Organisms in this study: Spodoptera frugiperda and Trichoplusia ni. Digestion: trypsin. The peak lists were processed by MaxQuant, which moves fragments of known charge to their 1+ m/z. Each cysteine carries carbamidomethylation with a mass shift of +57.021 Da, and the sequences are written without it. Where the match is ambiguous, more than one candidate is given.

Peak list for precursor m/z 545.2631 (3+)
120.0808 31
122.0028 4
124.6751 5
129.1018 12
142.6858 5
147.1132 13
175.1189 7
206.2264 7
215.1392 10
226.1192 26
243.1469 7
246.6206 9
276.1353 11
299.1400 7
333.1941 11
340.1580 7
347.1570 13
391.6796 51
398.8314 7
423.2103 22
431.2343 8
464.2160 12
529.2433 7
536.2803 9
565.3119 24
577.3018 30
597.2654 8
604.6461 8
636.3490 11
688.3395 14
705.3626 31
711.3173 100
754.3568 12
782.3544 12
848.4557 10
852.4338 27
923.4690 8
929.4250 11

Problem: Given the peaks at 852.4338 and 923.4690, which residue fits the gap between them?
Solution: Observed difference: 71.0352. Matching residue: alanine (A). Residue mass: 71.0371.

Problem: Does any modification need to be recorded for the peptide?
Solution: No, nothing to report.

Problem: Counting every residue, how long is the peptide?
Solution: The peptide has 14 residues.

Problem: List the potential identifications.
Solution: REHSSNAFQLDMAK - 99%

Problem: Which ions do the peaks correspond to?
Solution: 711.3173 b6, 391.6796 b7(2+), 705.3626 y6, 120.0808 F immonium, 577.3018 y5, 852.4338 y7, 423.2103 b3, 688.3395 y6-NH3, 347.1570 b6-H2O(2+), 147.1132 y1, 464.2160 y4, 754.3568 a7, 782.3544 b7, 129.1018 y1-H2O, 929.4250 b8, 276.1353 internal FQ, 246.6206 b4-H2O(2+), 597.2654 b5, 923.4690 y8, 529.2433 b9(2+), 299.1400 b5(2+)

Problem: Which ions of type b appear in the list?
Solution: b3, b5, b6, b7, b8 and b9.

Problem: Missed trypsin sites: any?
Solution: 1, C-terminal to R1.